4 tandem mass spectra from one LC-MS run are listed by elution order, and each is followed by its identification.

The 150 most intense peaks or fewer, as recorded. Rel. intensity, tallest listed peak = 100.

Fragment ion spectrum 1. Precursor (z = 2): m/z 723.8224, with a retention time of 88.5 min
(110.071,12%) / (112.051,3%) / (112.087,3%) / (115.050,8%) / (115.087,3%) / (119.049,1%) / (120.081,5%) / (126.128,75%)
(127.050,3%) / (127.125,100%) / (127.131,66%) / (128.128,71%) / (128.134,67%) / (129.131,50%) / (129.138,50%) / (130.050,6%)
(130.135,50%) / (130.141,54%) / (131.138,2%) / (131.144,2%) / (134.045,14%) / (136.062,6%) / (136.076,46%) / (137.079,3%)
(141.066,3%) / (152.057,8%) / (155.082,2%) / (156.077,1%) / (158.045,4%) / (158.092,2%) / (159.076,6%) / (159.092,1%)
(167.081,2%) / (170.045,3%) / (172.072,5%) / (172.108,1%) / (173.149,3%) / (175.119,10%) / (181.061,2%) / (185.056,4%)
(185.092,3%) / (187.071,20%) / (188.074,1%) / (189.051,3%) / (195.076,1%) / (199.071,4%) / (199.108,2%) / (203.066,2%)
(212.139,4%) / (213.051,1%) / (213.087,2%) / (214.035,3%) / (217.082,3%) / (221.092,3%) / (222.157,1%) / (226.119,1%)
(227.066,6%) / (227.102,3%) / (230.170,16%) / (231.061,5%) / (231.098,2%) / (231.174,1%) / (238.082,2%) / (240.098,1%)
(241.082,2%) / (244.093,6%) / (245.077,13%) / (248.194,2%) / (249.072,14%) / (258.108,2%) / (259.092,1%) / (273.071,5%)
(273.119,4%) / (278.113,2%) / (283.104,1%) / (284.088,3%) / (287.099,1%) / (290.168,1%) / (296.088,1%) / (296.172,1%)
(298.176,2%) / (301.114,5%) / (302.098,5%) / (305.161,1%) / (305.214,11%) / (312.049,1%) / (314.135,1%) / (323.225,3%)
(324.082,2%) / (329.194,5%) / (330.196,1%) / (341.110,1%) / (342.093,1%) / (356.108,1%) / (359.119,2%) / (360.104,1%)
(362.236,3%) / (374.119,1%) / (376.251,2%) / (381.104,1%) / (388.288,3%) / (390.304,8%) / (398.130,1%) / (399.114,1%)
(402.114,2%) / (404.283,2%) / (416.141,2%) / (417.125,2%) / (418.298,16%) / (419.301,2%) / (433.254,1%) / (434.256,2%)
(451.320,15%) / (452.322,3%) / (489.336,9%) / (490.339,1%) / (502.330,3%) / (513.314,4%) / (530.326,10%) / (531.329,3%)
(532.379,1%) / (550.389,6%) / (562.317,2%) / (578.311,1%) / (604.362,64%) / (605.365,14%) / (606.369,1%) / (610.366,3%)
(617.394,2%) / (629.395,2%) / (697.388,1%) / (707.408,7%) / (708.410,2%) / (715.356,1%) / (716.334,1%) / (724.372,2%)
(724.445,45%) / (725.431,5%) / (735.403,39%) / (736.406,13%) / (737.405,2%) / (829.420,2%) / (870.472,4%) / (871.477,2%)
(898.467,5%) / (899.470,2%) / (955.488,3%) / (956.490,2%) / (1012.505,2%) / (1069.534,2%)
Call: [+304.2071]-LADMYGGGEDD
Reliability: almost certain, 99%
Molecular formula: C54[13C]7H92N12[15N]2O24S
Order taken from the database: none
Fragment assignments:
m/z 249.072: y2+
m/z 418.298: b1+
m/z 489.336: b2+
m/z 604.362: b3+
m/z 735.403: b4+
m/z 898.467: b5+
m/z 955.488: b6+
m/z 1012.505: b7+
m/z 1069.534: b8+
m/z 231.061: y2-H2O+
m/z 360.104: y3-H2O+
m/z 417.125: y4-H2O+
m/z 390.304: a1+
m/z 707.408: a4+
m/z 870.472: a5+
m/z 172.072: int. GGG
m/z 244.093: int. GGE
m/z 278.113: int. YGG
m/z 284.088: int. GED-H2O
m/z 301.114: int. GGGE
m/z 302.098: int. GED
m/z 359.119: int. GGED
m/z 136.076: imm Y
m/z 305.214: cleaved tag
m/z 126.128: reporter
m/z 127.125: reporter
m/z 127.131: reporter
m/z 128.128: reporter
m/z 128.134: reporter
m/z 129.131: reporter
m/z 129.138: reporter
m/z 130.135: reporter
m/z 130.141: reporter
m/z 131.138: reporter
m/z 131.144: reporter
m/z 137.079: imm Y M+1
m/z 419.301: b1+ M+1
m/z 490.339: b2+ M+1
m/z 605.365: b3+ M+1
m/z 606.369: b3+ M+2
m/z 708.410: a4+ M+1
m/z 736.406: b4+ M+1
m/z 737.405: b4+ M+2
m/z 871.477: a5+ M+1
m/z 899.470: b5+ M+1
m/z 956.490: b6+ M+1

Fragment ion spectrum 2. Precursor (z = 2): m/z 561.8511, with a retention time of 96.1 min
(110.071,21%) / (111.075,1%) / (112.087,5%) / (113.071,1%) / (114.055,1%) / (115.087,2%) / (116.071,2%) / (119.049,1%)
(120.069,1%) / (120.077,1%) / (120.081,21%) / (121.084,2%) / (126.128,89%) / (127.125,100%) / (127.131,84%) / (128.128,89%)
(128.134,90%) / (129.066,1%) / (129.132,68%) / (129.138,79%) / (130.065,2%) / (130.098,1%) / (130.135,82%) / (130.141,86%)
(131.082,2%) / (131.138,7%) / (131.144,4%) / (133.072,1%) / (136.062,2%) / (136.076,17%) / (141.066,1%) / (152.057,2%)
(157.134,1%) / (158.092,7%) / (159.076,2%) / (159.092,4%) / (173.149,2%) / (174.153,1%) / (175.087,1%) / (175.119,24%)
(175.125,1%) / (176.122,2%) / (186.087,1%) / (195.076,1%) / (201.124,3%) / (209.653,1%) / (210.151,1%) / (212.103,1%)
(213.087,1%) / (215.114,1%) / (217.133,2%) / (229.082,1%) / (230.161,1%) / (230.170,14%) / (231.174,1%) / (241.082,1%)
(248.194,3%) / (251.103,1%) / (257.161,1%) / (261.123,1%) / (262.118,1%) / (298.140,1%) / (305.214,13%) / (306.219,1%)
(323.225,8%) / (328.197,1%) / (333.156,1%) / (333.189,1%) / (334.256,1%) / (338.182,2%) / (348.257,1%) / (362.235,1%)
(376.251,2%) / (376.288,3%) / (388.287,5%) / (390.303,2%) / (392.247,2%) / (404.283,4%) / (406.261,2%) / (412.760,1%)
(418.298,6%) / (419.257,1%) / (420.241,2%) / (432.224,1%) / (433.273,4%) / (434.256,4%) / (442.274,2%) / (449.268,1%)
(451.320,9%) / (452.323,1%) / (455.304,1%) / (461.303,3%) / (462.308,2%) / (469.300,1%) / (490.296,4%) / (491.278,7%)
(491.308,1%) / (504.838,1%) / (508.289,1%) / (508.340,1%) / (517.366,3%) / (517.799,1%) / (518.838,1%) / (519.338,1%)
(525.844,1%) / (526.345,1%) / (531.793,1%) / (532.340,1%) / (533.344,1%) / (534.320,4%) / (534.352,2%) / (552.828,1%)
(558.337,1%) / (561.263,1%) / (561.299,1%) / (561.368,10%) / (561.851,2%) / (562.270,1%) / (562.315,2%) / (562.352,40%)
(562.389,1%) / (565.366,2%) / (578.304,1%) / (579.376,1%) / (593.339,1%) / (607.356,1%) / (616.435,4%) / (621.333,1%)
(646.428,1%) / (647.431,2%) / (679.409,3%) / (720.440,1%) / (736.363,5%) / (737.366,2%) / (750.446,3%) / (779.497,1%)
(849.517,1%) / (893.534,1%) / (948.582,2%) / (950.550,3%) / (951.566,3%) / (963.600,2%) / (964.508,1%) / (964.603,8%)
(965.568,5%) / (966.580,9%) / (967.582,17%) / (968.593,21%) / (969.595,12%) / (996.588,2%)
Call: [+304.2071]-LFNAVVR
Reliability: highly likely, 95%
Molecular formula: C46[13C]7H88N12[15N]2O12
Order taken from the database: none
Fragment assignments:
m/z 175.119: y1+
m/z 558.337: y5+
m/z 418.298: b1+
m/z 565.366: b2+
m/z 679.409: b3+
m/z 750.446: b4+
m/z 849.517: b5+
m/z 948.582: b6+
m/z 158.092: y1-NH3+
m/z 257.161: y2-NH3+
m/z 390.303: a1+
m/z 561.851: precursor++
m/z 112.087: imm R-NH3
m/z 120.081: imm F
m/z 305.214: cleaved tag
m/z 126.128: reporter
m/z 127.125: reporter
m/z 127.131: reporter
m/z 128.128: reporter
m/z 128.134: reporter
m/z 129.132: reporter
m/z 129.138: reporter
m/z 130.135: reporter
m/z 130.141: reporter
m/z 131.138: reporter
m/z 131.144: reporter
m/z 121.084: imm F M+1
m/z 176.122: y1+ M+1
m/z 306.219: cleaved tag M+1

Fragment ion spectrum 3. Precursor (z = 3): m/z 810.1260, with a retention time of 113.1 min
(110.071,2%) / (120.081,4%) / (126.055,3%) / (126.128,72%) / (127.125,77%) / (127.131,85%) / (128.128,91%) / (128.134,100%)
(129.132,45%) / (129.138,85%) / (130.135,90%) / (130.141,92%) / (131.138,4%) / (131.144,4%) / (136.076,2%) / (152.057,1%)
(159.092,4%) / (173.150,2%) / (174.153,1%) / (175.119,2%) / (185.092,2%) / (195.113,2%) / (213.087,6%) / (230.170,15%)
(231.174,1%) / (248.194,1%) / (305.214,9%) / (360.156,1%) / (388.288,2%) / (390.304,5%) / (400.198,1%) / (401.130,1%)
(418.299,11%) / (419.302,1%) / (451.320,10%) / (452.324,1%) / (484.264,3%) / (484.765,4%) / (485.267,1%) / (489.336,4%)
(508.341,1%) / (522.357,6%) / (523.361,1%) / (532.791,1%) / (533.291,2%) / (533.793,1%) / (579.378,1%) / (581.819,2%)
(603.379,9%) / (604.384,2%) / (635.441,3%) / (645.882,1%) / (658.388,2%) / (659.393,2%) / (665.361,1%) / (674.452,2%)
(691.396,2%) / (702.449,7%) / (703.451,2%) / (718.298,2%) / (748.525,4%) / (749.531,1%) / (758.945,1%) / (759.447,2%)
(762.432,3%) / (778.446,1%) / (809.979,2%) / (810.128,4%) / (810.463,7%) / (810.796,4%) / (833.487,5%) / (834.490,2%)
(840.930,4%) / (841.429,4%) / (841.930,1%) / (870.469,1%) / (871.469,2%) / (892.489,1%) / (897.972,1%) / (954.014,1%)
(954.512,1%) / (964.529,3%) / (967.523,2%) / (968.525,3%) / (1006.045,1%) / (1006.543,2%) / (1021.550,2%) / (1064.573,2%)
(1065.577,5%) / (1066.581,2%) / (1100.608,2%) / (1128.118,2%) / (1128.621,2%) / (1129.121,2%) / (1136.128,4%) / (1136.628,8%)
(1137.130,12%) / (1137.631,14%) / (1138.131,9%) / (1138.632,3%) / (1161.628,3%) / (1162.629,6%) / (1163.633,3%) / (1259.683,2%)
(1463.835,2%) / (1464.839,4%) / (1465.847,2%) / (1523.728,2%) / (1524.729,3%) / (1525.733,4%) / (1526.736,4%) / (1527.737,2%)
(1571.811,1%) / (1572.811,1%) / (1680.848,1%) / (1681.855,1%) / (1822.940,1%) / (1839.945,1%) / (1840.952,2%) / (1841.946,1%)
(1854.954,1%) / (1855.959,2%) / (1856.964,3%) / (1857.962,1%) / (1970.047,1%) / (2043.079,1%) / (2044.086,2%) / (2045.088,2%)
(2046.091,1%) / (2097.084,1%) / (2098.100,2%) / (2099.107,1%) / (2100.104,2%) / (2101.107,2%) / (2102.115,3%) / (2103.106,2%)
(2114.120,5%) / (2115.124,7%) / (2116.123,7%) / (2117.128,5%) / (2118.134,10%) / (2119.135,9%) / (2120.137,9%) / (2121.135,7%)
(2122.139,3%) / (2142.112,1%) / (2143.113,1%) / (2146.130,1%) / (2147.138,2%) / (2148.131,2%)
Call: [+304.2071]-LANVMMGPYRQDLLAK[+304.2071]
Reliability: almost certain, 99%
Molecular formula: C96[13C]14H184N24[15N]4O28S2
Order taken from the database: P8-D12
Fragment assignments:
m/z 451.320: y1+
m/z 522.357: y2+
m/z 635.441: y3+
m/z 748.525: y4+
m/z 1464.839: y10+
m/z 1006.045: y15++
m/z 418.299: b1+
m/z 489.336: b2+
m/z 603.379: b3+
m/z 702.449: b4+
m/z 833.487: b5+
m/z 964.529: b6+
m/z 1021.550: b7+
m/z 1680.848: b12+
m/z 840.930: b12++
m/z 954.014: b14++
m/z 390.304: a1+
m/z 674.452: a4+
m/z 810.128: precursor+++
m/z 136.076: imm Y
m/z 305.214: cleaved tag
m/z 126.128: reporter
m/z 127.125: reporter
m/z 127.131: reporter
m/z 128.128: reporter
m/z 128.134: reporter
m/z 129.132: reporter
m/z 129.138: reporter
m/z 130.135: reporter
m/z 130.141: reporter
m/z 131.138: reporter
m/z 131.144: reporter
m/z 419.302: b1+ M+1
m/z 452.324: y1+ M+1
m/z 523.361: y2+ M+1
m/z 604.384: b3+ M+1
m/z 703.451: b4+ M+1
m/z 749.531: y4+ M+1
m/z 810.463: precursor+++ M+1
m/z 810.796: precursor+++ M+2
m/z 834.490: b5+ M+1
m/z 841.429: b12++ M+1
m/z 841.930: b12++ M+2
m/z 954.512: b14++ M+1
m/z 1006.543: y15++ M+1
m/z 1465.847: y10+ M+1
m/z 1681.855: b12+ M+1

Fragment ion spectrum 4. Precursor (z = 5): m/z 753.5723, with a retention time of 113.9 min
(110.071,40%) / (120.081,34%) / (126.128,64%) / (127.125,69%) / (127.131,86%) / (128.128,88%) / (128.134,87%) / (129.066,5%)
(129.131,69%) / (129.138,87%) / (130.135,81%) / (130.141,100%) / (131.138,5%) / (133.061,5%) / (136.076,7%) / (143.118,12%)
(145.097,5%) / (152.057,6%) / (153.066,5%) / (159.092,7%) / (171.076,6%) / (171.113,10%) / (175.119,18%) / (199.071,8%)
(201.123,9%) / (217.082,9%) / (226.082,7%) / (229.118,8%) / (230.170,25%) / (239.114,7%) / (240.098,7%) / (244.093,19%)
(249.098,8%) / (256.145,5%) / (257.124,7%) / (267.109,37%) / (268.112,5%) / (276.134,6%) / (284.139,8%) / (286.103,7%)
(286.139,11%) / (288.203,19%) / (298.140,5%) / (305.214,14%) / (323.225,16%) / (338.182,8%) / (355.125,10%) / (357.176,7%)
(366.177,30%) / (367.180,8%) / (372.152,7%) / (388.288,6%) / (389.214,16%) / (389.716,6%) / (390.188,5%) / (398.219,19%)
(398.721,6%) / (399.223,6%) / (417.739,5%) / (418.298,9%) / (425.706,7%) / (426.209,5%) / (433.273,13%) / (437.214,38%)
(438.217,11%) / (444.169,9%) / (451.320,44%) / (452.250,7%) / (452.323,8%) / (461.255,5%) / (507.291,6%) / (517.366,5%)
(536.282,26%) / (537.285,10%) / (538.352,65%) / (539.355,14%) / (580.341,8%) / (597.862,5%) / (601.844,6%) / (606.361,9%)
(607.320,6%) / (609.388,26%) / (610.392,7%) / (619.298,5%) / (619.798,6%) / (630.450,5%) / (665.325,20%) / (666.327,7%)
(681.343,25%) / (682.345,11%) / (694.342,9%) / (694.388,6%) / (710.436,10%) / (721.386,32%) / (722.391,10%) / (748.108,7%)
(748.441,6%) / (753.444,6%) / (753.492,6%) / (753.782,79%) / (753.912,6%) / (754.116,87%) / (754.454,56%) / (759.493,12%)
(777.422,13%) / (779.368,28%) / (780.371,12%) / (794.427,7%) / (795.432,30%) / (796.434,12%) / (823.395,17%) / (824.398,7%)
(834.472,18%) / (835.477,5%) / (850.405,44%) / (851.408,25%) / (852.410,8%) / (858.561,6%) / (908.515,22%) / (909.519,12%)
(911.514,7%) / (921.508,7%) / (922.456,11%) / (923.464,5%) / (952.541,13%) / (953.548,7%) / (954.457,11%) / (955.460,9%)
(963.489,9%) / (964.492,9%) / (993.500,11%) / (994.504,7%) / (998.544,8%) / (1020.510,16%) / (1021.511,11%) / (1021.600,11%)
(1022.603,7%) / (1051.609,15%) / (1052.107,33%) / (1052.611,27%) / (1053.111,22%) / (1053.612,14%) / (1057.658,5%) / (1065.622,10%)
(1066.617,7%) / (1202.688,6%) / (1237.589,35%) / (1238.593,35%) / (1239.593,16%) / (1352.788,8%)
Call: [+42.0106]-SHVAVENALGLDQQFAGLDLNSSDNQSGGSTASK[+304.2071]
Reliability: highly likely, 90%
Molecular formula: C151[13C]7H252N44[15N]2O60
Order taken from the database: S1-H2, L11-Q26, G28-S30
Fragment assignments:
m/z 451.320: y1+
m/z 538.352: y2+
m/z 609.388: y3+
m/z 710.436: y4+
m/z 911.514: y7+
m/z 998.544: y8+
m/z 267.109: b2+
m/z 366.177: b3+
m/z 437.214: b4+
m/z 536.282: b5+
m/z 665.325: b6+
m/z 779.368: b7+
m/z 390.188: b7++
m/z 850.405: b8+
m/z 425.706: b8++
m/z 963.489: b9+
m/z 1020.510: b10+
m/z 249.098: b2-H2O+
m/z 239.114: a2+
m/z 338.182: a3+
m/z 276.134: int. FAG
m/z 286.139: int. GLD
m/z 357.176: int. LDQ
m/z 372.152: int. DQQ
m/z 399.223: int. VAVE
m/z 110.071: imm H
m/z 120.081: imm F
m/z 305.214: cleaved tag
m/z 126.128: reporter
m/z 127.125: reporter
m/z 127.131: reporter
m/z 128.128: reporter
m/z 128.134: reporter
m/z 129.131: reporter
m/z 129.138: reporter
m/z 130.135: reporter
m/z 130.141: reporter
m/z 131.138: reporter
m/z 268.112: b2+ M+1
m/z 367.180: b3+ M+1
m/z 426.209: b8++ M+1
m/z 438.217: b4+ M+1
m/z 452.323: y1+ M+1
m/z 537.285: b5+ M+1
m/z 539.355: y2+ M+1
m/z 610.392: y3+ M+1
m/z 666.327: b6+ M+1
m/z 780.371: b7+ M+1
m/z 851.408: b8+ M+1
m/z 852.410: b8+ M+2
m/z 964.492: b9+ M+1
m/z 1021.511: b10+ M+1

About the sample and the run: The sample derives from Homo sapiens. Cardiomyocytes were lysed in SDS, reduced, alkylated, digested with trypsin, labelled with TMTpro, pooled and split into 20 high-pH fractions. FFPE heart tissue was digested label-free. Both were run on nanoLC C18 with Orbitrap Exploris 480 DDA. Cleaved with trypsin. Acquisition details: instrument Orbitrap Exploris 480, fragmentation HCD.